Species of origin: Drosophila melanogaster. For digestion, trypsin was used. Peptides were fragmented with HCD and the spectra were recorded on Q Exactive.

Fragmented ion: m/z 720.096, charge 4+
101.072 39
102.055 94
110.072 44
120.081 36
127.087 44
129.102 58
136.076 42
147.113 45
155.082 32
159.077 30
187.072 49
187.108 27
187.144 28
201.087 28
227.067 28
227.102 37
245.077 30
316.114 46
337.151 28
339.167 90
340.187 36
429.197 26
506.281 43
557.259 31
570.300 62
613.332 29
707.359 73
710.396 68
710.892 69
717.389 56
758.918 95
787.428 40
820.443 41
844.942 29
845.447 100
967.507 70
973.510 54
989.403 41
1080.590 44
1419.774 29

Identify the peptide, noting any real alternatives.
* IGEEQSTEDAEDGPPELLFIHGGHTAK 99%

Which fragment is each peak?
y14²⁺ at 758.918 | imm E at 102.055 | y7 at 707.359 | y9 at 967.507 | y13²⁺ M+1 at 710.892 | y13²⁺ at 710.396 | y6 at 570.300 | y1-H2O at 129.102 | internal-GE at 187.072 | internal-GEE at 316.114 | y1 at 147.113 | y10 at 1080.590 | imm H at 110.072 | internal-GP-CO at 127.087 | y14³⁺ at 506.281 | y8 at 820.443 | b9 at 989.403 | y15²⁺ at 787.428 | imm Q at 101.072 | internal-PE at 227.102 | internal-PEL at 340.187 | imm F at 120.081 | internal-GP at 155.082 | b5 at 557.259 | internal-GE-CO at 159.077 | internal-ED at 245.077 | y13 at 1419.774 | y16²⁺ at 844.942 | internal-AE at 201.087 | internal-ED-H2O at 227.067 | b4 at 429.197

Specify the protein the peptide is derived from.
Chromatin assembly factor 1 p55 subunit (Caf1-55, Q24572), residues 354 to 380.